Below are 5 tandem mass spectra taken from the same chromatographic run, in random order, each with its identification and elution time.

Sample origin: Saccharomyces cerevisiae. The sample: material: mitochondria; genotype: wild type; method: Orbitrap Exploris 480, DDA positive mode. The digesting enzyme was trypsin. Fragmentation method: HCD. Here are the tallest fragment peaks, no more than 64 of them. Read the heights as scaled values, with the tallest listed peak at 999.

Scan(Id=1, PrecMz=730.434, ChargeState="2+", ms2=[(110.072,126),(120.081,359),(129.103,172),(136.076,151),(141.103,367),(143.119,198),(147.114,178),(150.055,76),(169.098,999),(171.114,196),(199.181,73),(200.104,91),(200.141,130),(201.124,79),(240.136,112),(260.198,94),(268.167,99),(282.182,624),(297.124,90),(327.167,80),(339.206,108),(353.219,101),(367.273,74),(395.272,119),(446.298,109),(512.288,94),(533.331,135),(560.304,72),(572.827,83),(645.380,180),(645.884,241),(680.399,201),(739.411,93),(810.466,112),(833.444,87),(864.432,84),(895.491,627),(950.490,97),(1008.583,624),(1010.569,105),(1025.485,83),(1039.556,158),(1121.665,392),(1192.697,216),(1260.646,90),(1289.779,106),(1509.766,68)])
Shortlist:
- VAPAILSQFSSVIK (prob. 99%)
Fragment annotation: 120.081 (immonium F), 129.103 (y1-H2O), 141.103 (internal AP-CO), 143.119 (a2), 147.114 (y1), 169.098 (internal AP), 171.114 (b2), 201.124 (internal LS), 240.136 (internal APA), 260.198 (y2), 268.167 (b3), 282.182 (internal PAI), 339.206 (b4), 353.219 (internal APAI), 446.298 (y4), 533.331 (y5), 645.380 (y12++), 645.884 (y12++ isotope), 680.399 (y6), 895.491 (y8), 1008.583 (y9), 1121.665 (y10), 1192.697 (y11)
Elution time: 74.8 minutes

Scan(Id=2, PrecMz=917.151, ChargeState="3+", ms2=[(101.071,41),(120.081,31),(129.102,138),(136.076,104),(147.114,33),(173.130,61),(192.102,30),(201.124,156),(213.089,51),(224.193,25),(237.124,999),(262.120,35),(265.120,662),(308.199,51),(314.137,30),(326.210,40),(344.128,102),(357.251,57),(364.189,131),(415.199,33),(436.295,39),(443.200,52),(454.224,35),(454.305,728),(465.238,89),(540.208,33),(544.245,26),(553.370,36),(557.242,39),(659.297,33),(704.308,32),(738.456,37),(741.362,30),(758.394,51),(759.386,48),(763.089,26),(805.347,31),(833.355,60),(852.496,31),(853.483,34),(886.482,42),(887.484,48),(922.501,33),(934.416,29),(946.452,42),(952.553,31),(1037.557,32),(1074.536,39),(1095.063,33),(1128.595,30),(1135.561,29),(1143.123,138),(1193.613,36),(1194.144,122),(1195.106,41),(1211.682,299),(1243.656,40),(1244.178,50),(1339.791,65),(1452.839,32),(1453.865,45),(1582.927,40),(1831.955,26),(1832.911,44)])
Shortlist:
- TYVTPDMVNFELKPYVNANVPPLK (prob. 99%)
Fragment annotation: 120.081 (immonium F), 129.102 (y1-H2O), 136.076 (immonium Y), 147.114 (y1), 173.130 (internal VT-CO), 201.124 (internal VT), 213.089 (internal PD), 237.124 (a2), 262.120 (internal NF), 265.120 (b2), 308.199 (internal PPL), 314.137 (internal TPD), 344.128 (internal PDM), 357.251 (y3), 364.189 (b3), 436.295 (y4-H2O), 443.200 (internal PDMV), 454.305 (y4), 465.238 (b4), 553.370 (y5), 557.242 (internal PDMVN), 704.308 (internal PDMVNF), 738.456 (y7), 852.496 (y8), 1143.123 (y20++), 1211.682 (y11), 1339.791 (y12)
Elution time: 70.6 minutes

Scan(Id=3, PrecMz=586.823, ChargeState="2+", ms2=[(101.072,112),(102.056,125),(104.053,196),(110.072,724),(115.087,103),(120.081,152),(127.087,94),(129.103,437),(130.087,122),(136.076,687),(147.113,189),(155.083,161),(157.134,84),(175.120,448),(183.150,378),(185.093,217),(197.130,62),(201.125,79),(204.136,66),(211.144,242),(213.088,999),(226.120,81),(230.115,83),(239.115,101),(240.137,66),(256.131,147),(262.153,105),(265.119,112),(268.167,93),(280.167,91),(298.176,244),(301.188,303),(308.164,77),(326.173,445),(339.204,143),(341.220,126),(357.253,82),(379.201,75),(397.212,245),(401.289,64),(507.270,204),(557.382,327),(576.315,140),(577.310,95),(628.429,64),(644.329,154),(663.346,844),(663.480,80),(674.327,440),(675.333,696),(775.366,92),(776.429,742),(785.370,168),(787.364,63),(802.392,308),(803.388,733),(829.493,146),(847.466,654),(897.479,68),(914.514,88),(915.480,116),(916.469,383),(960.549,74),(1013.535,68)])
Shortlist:
- IPDAIM[Oxidation]EVLR (prob. 99%)
Fragment annotation: 102.056 (immonium E), 104.053 (immonium M), 175.120 (y1), 183.150 (a2), 211.144 (b2), 298.176 (a3), 308.164 (b3-H2O), 326.173 (b3), 379.201 (b4-H2O), 397.212 (b4), 663.346 (y5), 776.429 (y6), 847.466 (y7)
Elution time: 40.4 minutes

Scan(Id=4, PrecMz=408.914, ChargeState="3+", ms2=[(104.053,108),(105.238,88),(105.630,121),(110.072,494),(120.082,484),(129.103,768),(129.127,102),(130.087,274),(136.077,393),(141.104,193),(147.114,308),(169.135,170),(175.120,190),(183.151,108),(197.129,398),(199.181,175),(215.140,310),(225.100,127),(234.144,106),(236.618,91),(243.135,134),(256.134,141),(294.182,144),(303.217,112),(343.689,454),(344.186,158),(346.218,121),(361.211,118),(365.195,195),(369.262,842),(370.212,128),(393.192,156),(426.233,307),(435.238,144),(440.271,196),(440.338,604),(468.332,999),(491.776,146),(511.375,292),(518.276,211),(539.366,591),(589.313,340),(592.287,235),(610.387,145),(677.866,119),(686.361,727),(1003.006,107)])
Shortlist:
- RVIVAPASHFK (prob. 99%)
Fragment annotation: 110.072 (immonium H), 120.082 (immonium F), 129.103 (y1-H2O), 130.087 (y1-NH3), 147.114 (y1), 225.100 (internal SH), 294.182 (y2), 343.689 (y6++), 369.262 (b3), 393.192 (internal PASH), 440.338 (a4), 468.332 (b4), 511.375 (a5), 518.276 (y4), 539.366 (b5), 589.313 (y5), 686.361 (y6)
Elution time: 13.6 minutes

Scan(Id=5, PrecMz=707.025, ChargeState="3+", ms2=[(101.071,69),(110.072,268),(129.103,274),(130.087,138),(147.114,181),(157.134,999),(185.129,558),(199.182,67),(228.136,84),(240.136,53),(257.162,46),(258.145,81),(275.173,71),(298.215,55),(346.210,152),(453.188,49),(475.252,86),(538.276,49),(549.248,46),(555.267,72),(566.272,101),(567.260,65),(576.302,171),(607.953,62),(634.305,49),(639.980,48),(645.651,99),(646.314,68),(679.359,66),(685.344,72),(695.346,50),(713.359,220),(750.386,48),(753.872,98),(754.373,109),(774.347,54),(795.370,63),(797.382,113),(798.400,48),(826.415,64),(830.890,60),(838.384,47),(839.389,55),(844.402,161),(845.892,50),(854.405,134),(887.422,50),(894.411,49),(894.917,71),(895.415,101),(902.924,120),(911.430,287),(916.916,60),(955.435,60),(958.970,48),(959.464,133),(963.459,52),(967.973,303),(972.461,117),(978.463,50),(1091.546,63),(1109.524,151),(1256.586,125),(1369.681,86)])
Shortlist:
- ALLNNSHLFHQMHTEAQK (prob. 99%)
Fragment annotation: 101.071 (immonium Q), 110.072 (immonium H), 129.103 (y1-H2O), 130.087 (y1-NH3), 147.114 (y1), 157.134 (a2), 185.129 (b2), 228.136 (internal LN), 257.162 (y2-H2O), 258.145 (y2-NH3), 275.173 (y2), 298.215 (b3), 346.210 (y3), 453.188 (internal NNSH), 475.252 (y4), 555.267 (y9++), 576.302 (y5), 607.953 (y15+++), 645.651 (y16+++), 685.344 (y11++), 695.346 (y6-H2O), 713.359 (y6), 750.386 (b7), 753.872 (y12++), 754.373 (y12++ isotope), 797.382 (y13++), 844.402 (y7), 845.892 (y14-NH3++), 854.405 (y14++), 887.422 (b15++), 902.924 (y15-NH3++), 911.430 (y15++), 955.435 (y8-NH3), 958.970 (y16-H2O++), 959.464 (y16-NH3++), 967.973 (y16++), 972.461 (y8), 978.463 (b17-NH3++), 1109.524 (y9), 1256.586 (y10), 1369.681 (y11)
Elution time: 26.8 minutes